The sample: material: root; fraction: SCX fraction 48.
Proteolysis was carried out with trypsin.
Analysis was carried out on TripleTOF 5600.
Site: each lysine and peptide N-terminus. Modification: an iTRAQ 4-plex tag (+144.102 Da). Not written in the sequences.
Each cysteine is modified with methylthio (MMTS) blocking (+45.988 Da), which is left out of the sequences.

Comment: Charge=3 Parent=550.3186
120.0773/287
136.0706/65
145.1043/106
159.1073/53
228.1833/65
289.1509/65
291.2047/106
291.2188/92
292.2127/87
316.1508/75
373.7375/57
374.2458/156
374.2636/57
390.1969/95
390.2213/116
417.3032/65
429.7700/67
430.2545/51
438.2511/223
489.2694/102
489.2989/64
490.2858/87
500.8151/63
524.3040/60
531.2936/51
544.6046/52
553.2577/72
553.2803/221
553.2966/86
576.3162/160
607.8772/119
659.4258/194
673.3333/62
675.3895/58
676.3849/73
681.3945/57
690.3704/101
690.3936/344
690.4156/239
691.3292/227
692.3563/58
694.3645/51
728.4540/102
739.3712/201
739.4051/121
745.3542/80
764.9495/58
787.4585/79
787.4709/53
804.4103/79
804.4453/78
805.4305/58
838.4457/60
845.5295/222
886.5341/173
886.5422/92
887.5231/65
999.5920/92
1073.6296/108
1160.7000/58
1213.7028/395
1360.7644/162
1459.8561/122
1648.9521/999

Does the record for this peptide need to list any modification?
No, nothing to report.

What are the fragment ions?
{"y(5)": 489.2694, "y(6)": 576.3162, "y(7)": 691.3292, "y(8)": 804.4103, "b(1)": 417.3032, "b(3)": 659.4258, "b(4)^2": 373.7375, "b(5)": 845.5295, "b(7)": 1073.6296, "b(10)": 1360.7644, "y(7)-H2O": 673.3333, "b(4)-H2O": 728.4540}

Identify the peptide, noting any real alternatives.
KIESVIDSVTGGR
Confidence: confident, 99%
Alternative assignments: none